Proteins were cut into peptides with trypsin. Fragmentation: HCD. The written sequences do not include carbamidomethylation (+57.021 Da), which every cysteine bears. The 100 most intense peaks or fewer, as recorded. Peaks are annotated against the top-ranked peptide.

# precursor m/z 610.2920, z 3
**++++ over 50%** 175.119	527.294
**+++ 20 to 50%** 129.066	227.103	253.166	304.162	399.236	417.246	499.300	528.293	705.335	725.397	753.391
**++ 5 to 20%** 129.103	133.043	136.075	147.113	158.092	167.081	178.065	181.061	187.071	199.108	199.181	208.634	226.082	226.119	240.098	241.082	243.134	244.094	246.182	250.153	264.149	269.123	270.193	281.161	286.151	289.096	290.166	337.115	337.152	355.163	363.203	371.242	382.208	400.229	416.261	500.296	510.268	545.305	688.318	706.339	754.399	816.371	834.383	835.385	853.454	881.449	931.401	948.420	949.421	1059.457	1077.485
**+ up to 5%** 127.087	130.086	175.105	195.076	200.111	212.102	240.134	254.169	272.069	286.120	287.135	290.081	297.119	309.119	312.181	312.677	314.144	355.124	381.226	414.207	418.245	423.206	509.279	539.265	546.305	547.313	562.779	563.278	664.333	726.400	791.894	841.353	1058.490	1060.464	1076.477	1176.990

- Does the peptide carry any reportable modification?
  No modifications to list.

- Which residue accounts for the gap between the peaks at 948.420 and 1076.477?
  Between the peaks lies a gap of 128.057, matching glutamine (Q), for which the residue mass is 128.059.

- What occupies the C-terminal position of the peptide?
  The residue is arginine (R).

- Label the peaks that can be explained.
  127.087 = b2-NH3(2+), 133.043 = C(cam) immonium, 158.092 = y1-NH3, 175.119 = y1, 199.108 = internal PE-CO, 200.111 = internal PE-CO+i, 226.082 = internal NE-H2O, 226.119 = internal QP, 227.103 = internal PE, 243.134 = internal LE, 244.094 = internal NE, 253.166 = b2-NH3, 254.169 = b2-NH3+i, 264.149 = b4(2+), 270.193 = b2, 272.069 = internal EC-H2O, 286.151 = y2-H2O, 287.135 = y2-NH3, 289.096 = internal CQ, 290.081 = internal EC, 304.162 = y2, 312.677 = b5(2+), 337.152 = internal EQP-H2O, 355.163 = internal EQP, 371.242 = a3, 381.226 = b3-H2O, 382.208 = b3-NH3, 399.236 = b3, 417.246 = y3, 418.245 = y3+i, 499.300 = a4, 509.279 = b4-H2O, 510.268 = b4-NH3, 527.294 = b4, 528.293 = b4+i, 545.305 = y4, 546.305 = y4+i, 705.335 = y5, 706.339 = y5+i, 725.397 = a6, 726.400 = a6+i, 753.391 = b6, 754.399 = b6+i, 816.371 = y6-H2O, 834.383 = y6, 835.385 = y6+i, 853.454 = a7, 881.449 = b7, 931.401 = y7-NH3, 948.420 = y7, 949.421 = y7+i, 1059.457 = y8-NH3, 1060.464 = y8-NH3+i, 1076.477 = y8, 1077.485 = y8+i

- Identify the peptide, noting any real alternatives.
  LREQPEQNECQLER (prob. 0.99)

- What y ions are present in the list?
  y1, y2, y3, y4, y5, y6, y7 and y8.